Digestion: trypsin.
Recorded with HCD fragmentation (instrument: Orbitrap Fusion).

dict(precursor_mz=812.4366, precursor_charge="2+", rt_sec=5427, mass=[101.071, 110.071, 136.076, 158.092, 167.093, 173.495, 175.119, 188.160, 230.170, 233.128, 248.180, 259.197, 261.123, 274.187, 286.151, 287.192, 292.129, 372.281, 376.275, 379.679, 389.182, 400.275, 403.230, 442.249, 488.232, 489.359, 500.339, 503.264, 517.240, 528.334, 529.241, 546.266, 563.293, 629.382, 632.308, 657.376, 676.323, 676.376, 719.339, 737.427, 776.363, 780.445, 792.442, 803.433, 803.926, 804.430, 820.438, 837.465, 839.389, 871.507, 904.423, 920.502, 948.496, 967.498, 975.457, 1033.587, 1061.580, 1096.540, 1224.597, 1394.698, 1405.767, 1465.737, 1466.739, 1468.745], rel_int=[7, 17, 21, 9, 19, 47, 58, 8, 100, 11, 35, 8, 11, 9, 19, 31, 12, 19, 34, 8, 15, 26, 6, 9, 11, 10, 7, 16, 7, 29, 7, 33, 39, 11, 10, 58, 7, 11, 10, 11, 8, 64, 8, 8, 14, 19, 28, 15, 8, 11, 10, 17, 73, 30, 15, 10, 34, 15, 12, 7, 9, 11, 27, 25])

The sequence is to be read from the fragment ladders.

At charge 2+, a precursor m/z of 812.4366 gives a neutral mass of 1622.859 Da.

With water plus a proton (19.018) as the starting point, the y ladder from the C-terminus reads:
y1 175.119: +156.101 = R
y? 563.293: +388.174 = residues left unassigned
y? 676.376: +113.083 = L/I
y? 804.430: +128.054 = Q
y? 967.498: +163.068 = Y
y? 1096.540: +129.042 = E
y? 1224.597: +128.057 = Q
From the final y ion to the full peptide (MH+): 399.27 = a gap that could be A + V, or G + L/I, after taking off the terminal +229.16

In the b series, reading runs from the N-terminus and begins at a proton (1.007):
b1 287.192: +286.185 = G with the terminal +229.16
b2 400.275: +113.083 = L/I
b3 528.334: +128.059 = Q
b4 657.376: +129.042 = E
b5 820.438: +163.062 = Y
b6 948.496: +128.058 = Q
b7 1061.580: +113.084 = L/I

Result: [TMT6plex]-GLQEYQL<gap 388.174>R, incomplete where a mass is shown. Each L may be isoleucine.

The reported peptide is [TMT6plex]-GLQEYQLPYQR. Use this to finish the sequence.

Gap 388.174 -> PYQ (388.175)
Total: 1622.862 Da calculated, 1622.859 Da from the precursor.

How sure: almost certain, 99%
Fragment annotation:
whole tag	230.170
b6	948.496
y1	175.119
b4	657.376
y4	563.293
b7	1061.580
y4-17	546.266
b1	287.192
y7	967.498
b3	528.334
b5	820.438
b2	400.275
imm. Y	136.076
a2	372.281
y6	804.430
y2-17	286.151
a6	920.502
int(PYQ)	389.182
y8	1096.540
precursor-17^2	803.926
int(YQ)	292.129
y9	1224.597
int(PY-28)	233.128
a4	629.382
y5	676.376
int(PY)	261.123
a7	1033.587
y1-17	158.092
a5	792.442
a1	259.197
precursor-18^2	803.433
a3	500.339
imm. Q	101.071